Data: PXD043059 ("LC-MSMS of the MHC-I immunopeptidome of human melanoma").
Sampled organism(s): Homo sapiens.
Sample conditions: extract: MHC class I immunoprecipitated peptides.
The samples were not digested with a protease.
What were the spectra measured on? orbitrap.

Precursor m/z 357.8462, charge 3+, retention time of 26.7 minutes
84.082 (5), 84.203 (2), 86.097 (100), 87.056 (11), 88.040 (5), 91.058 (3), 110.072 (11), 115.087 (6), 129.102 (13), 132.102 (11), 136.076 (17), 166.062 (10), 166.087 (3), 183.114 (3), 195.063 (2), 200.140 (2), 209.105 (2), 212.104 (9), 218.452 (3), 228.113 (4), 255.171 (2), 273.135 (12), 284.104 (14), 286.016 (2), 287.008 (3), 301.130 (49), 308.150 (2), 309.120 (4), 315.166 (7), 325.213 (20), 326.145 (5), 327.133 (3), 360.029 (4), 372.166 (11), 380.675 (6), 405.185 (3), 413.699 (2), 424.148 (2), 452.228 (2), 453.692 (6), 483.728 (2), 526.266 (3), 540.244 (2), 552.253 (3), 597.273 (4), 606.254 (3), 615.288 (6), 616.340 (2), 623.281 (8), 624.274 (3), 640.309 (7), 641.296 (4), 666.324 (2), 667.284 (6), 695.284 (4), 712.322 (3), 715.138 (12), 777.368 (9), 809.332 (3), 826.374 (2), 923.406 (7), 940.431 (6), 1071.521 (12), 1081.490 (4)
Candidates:
1) YHAKDPNNL	probable, 95%
Molecular formula: C47H70N14O15 | Calculated mass: 1070.5145 Da | Explained intensity: 62% | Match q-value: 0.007 | Taxon: Homo sapiens | Observed mass: 1070.517 Da | Order not shown by the fragments: Y1-H2, K4-D5, P6-N7
Assignments: {"K-NH3 immonium": 84.082, "L/I immonium": 86.097, "N immonium": 87.056, "D immonium": 88.040, "H immonium": 110.072, "y1": 132.102, "Y immonium": 136.076, "int(AK)": 200.140, "int(HA)": 209.105, "int(PN)": 212.104, "a2": 273.135, "b2": 301.130, "b5++": 308.150, "int(AKD)": 315.166, "int(PNN)": 326.145, "int(DPN)": 327.133, "b3": 372.166, "b7-NH3++": 405.185, "b7++": 413.699, "int(HAKD)": 452.228, "b5-H2O": 597.273, "b5": 615.288, "b7": 826.374, "b8-NH3": 923.406, "b8": 940.431, "p": 1071.521}